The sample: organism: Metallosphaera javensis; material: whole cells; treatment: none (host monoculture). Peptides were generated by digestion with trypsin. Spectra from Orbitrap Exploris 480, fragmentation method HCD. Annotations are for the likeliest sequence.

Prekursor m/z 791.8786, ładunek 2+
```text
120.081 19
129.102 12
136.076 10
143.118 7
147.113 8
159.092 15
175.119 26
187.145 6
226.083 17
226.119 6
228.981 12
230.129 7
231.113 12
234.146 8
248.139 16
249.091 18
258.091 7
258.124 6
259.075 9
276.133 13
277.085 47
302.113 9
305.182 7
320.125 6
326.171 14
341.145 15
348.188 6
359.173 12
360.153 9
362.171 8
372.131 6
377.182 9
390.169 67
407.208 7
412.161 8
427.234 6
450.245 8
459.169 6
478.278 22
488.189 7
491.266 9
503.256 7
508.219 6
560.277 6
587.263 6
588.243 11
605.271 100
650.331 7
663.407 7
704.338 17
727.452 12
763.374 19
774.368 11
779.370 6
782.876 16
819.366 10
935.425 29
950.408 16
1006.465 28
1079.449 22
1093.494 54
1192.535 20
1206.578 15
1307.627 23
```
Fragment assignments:
mz,ion
120.08,imm. F
175.12,y1
248.14,a2
258.12,b2-H2O
276.13,b2
359.17,b3-H2O
360.15,b3-NH3
377.18,b3
407.21,y3
560.28,b5-NH3
763.37,y6
782.88,prec-H2O^2+
935.43,y8
1006.47,y9
1093.49,y10
1206.58,y11
1307.63,y12
Top candidate: QFTISAGDQVETMR
Confidence: 99%
Other candidates: none
Modified residues: none; Formula: C66H107N19O24S; Calculated monoisotopic mass: 1581.7457 Da; Backbone bonds with an ion: 8 of 13; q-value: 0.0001; Residues the ladder does not order: Q1-F2, G7-D8, Q9-E11, T12-M13